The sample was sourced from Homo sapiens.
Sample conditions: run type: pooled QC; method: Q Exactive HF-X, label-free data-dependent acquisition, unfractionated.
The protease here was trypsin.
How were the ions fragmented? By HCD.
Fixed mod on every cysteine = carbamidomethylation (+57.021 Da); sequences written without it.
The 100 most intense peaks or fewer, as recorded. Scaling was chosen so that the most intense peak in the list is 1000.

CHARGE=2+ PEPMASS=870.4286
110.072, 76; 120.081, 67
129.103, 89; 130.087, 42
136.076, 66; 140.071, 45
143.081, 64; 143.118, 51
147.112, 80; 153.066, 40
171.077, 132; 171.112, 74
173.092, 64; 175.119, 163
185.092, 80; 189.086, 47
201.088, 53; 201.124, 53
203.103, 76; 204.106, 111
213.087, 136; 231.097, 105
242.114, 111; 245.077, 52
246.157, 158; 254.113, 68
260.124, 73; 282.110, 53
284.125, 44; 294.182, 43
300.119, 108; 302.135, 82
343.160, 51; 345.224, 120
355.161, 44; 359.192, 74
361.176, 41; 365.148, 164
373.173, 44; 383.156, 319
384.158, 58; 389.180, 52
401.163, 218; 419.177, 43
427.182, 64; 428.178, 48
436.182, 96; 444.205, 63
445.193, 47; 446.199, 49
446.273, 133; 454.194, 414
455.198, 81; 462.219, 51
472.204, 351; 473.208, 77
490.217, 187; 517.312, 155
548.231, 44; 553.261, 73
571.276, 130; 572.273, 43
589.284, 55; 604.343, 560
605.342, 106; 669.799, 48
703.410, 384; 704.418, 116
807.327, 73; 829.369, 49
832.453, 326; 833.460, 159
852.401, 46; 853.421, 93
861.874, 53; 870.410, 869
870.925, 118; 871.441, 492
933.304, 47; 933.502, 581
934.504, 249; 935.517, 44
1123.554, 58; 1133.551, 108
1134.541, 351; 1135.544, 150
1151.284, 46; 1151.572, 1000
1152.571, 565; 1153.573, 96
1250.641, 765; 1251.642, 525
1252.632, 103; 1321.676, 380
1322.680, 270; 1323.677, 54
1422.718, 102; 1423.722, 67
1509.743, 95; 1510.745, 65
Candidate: ETSTAVW[Dioxidation]TEVSATVAR (90%)
PTMs: dioxidation on W7 | Cleavages seen: 14 of 15 | From protein: Titin (TTN, Q8WZ42) | Residues: 27538-27553 | Neutral mass: 1738.843 Da | Order not shown by the fragments: E1-T2
What each peak is: 1151.57 = y10 | 1250.64 = y11 | 933.50 = y9 | 1152.57 = y10 iso1 | 604.34 = y6 | 1251.64 = y11 iso1 | 703.41 = y7 | 1321.68 = y12 | 472.20 = b5-H2O | 1134.54 = y10-NH3 | 832.45 = y8 | 1322.68 = y12 iso1 | 934.50 = y9 iso1 | 401.16 = b4-H2O | 490.22 = b5 | 175.12 = y1 | 833.46 = y8 iso1 | 246.16 = y2 | 517.31 = y5 | 1135.54 = y10-NH3 iso1 | 213.09 = b2-H2O | 446.27 = y4 | 171.08 = int(TS-H2O) | 571.28 = b6-H2O | 345.22 = y3 | 704.42 = y7 iso1 | 242.11 = int(STA-H2O) | 300.12 = b3-H2O | 1133.55 = y10-H2O | 605.34 = y6 iso1 | 231.10 = b2 | 1422.72 = y13 | 1153.57 = y10 iso2 | 473.21 = b5-H2O iso1 | 203.10 = a2 | 359.19 = int(STAV) | 171.11 = int(AV) | 260.12 = int(STA) | 1423.72 = y13 iso1 | 173.09 = int(TA) | 589.28 = b6 | 1323.68 = y12 iso2 | 201.12 = int(TV) | 389.18 = int(AVW[Dioxidation]) | 143.12 = int(AV-CO) | 462.22 = a5 | 189.09 = int(TS) | 419.18 = b4 | 361.18 = int(TSTA)